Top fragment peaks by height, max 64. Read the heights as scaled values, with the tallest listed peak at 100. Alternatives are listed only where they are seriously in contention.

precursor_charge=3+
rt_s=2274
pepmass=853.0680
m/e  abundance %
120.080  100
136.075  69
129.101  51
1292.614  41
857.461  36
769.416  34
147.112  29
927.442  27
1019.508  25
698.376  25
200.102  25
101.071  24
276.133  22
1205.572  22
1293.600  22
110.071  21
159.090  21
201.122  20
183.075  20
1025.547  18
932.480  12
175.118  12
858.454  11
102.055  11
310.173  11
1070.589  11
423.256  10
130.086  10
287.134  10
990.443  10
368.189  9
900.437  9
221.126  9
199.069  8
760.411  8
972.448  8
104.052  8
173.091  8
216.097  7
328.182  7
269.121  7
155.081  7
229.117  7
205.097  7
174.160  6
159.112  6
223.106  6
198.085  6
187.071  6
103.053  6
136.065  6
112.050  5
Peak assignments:
101.071,imm. Q
102.055,imm. E
104.052,imm. M
120.080,imm. F
129.101,y1-H2O
130.086,y1-NH3
136.075,imm. Y
147.112,y1
183.075,b2-NH3
187.071,internal-GE
198.085,internal-QS-H2O
200.102,b2
216.097,internal-QS
269.121,b3-H2O
276.133,internal-FQ
287.134,b3
310.173,y2
368.189,b4-H2O
423.256,y3
698.376,y5
769.416,y6
932.480,y7
972.448,b9-H2O
990.443,b9
1019.508,y8
1205.572,y10
1292.614,y11
Best match: AQSVLM(ox)DQTFQSGESYAFQLYK
Conf.: 99%
Mods: oxidation on M6
Chemical formula: C114H169N27O38S
Calculated monoisotopic mass: 2556.1843 Da
Error: -0.8 ppm
Explained intensity: 67%
Bond coverage: 12 of 21
Protein match: Maltose/maltodextrin transport system permease protein MalF (malF, Q9KL06)
Protein positions: 115-136
Organism: Vibrio cholerae
Order not fixed by the main ion series: A1-Q2, V4-T9, F10-Q11, G13-E14, F18-Q19

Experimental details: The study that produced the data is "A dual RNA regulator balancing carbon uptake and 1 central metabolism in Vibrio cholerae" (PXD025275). The sample analysed here came from Vibrio cholerae O1 biovar El Tor str. N16961. Co-immunoprecipitation proteomics to identify proteins binding the small protein VcdP in Vibrio cholerae. Wild-type cells carrying an empty vector control or a SPA-tagged VcdP over-expression plasmid were pulled down with anti-FLAG antibody, in three replicates each. enzyme=trypsin. Which instrument and fragmentation? Q Exactive Plus and HCD.